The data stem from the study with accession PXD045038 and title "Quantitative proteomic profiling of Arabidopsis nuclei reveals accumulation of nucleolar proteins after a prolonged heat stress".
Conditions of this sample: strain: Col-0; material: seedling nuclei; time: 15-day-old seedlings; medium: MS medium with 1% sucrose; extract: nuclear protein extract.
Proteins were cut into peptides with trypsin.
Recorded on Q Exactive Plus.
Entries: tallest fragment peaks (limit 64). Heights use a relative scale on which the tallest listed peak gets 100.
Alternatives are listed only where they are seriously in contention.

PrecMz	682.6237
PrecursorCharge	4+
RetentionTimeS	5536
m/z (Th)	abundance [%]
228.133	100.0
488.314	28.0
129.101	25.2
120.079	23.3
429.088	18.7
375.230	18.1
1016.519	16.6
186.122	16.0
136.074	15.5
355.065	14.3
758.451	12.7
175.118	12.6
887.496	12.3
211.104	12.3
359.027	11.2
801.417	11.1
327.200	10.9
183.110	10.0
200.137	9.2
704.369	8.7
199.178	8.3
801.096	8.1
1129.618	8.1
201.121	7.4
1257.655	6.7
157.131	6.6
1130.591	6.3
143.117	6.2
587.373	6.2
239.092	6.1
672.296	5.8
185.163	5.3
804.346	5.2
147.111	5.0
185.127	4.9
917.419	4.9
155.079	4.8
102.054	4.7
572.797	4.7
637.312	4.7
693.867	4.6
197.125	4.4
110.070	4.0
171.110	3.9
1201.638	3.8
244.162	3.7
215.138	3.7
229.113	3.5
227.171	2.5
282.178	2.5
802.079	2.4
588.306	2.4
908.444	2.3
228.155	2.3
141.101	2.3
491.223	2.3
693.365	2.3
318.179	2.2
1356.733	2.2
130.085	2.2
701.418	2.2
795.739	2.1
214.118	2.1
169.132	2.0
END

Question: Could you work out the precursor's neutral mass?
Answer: That works out to 2726.466 Da: (m/z − 1.00728) × 4.

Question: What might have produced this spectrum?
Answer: INVPGYNKEDIKVQIEEGNVLSIR
Estimated confidence: near certain

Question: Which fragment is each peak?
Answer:
mz,ion
228.13,b2
488.31,y4
375.23,y3
1016.52,y9
186.12,internal NV-CO
136.07,immonium Y
758.45,y7
175.12,y1
887.50,y8
211.10,b2-NH3
327.20,b3
183.11,internal LS-H2O
200.14,a2
801.10,y21^3
1129.62,y10
201.12,internal LS
1257.66,y11
587.37,y5
155.08,internal PG
102.05,immonium E
197.13,internal VP
1356.73,y12
701.42,y6
214.12,internal NV
169.13,internal VP-CO

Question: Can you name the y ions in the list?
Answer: y1, y3, y4, y5, y6, y7, y8, y9, y10, y11, y12 and y21.

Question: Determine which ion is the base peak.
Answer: m/z 228.133 is labelled b2, which refers to the first 2 residues (IN), charge 1+.